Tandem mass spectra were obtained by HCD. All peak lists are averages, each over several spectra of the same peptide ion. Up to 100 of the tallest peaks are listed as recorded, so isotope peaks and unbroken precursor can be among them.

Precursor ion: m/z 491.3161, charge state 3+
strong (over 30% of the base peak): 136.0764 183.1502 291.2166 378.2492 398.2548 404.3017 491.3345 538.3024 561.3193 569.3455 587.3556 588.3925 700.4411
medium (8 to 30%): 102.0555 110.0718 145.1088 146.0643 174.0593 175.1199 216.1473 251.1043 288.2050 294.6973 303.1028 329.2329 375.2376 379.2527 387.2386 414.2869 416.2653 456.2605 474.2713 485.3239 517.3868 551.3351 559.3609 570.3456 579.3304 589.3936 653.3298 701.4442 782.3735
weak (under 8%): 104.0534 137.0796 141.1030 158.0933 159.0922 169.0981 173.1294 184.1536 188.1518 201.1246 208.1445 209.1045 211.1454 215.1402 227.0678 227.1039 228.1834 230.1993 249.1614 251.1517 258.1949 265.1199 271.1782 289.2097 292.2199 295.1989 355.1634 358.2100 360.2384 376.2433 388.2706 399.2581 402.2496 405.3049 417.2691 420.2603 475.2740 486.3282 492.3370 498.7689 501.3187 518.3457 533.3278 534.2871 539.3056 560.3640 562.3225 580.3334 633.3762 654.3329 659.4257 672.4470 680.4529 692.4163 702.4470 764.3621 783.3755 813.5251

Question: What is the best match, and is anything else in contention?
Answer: [iTRAQ4plex]-IESLLIAPISK[iTRAQ4plex] (near certain, 99%)

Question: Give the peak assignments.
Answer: {"102.0555": "E immonium", "145.1088": "cleaved tag", "230.1993": "a1", "258.1949": "b1", "291.2166": "y1", "292.2199": "y1 M+1", "294.6973": "y4^2+", "295.1989": "y4^2+ M+1", "360.2384": "y2-H2O", "378.2492": "y2", "379.2527": "y2 M+1", "387.2386": "b2", "456.2605": "b3-H2O", "474.2713": "b3", "475.2740": "b3 M+1", "559.3609": "a4", "560.3640": "a4 M+1", "569.3455": "b4-H2O", "570.3456": "b4-H2O M+1", "587.3556": "b4", "588.3925": "y4", "589.3936": "y4 M+1", "659.4257": "y5", "672.4470": "a5", "700.4411": "b5", "701.4442": "b5 M+1", "702.4470": "b5 M+2", "813.5251": "b6"}

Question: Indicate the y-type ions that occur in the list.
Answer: y1, y2, y4 and y5.